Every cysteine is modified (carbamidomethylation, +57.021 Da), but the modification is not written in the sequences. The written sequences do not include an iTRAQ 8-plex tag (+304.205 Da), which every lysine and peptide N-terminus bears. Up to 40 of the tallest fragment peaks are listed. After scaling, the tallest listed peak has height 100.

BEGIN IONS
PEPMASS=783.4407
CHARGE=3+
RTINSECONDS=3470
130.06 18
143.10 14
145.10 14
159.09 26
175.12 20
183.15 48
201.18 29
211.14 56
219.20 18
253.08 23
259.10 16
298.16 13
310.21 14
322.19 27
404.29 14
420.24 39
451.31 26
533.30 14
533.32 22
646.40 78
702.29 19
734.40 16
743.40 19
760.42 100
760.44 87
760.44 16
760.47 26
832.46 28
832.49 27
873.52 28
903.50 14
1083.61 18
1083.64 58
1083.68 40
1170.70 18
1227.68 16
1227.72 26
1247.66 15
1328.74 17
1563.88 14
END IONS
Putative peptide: N(deam)LLWSTTGSPLIPLVEFR
How sure: 99%
Modifications: deamidation on N1 | Elemental formula: C103[13C]7H174N25[15N]O30 | Calculated mass: 2347.3094 Da | Precursor error: -3.9 ppm | Matched intensity: 55% | Bond coverage: 12 of 17 | Source protein: UspA domain-containing protein (Ahy_B03g068313, A0A445A9G8) | Location: 50-67 | Organism: Arachis hypogaea
Peaks accounted for:
175.12,y(1)
322.19,y(2)
760.44,y(6)
873.52,y(7)
1083.64,y(9)
1170.70,y(10)
1227.72,y(11)
1328.74,y(12)
420.24,b(1)
533.32,b(2)
646.40,b(3)
832.49,b(4)
743.40,y(6)-NH3
1247.66,b(9)-H2O
183.15,internal-PL-CO
211.14,internal-PL
310.21,internal-PLV
159.09,W immonium

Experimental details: Organism of origin: Arachis hypogaea. Experimental condition: run type: fraction series; material: shell; extract: high-pH reversed-phase peptide fraction; itraq channels: mixed treatment conditions. The protein sample was treated with trypsin for digestion. The instrument was TripleTOF 5600.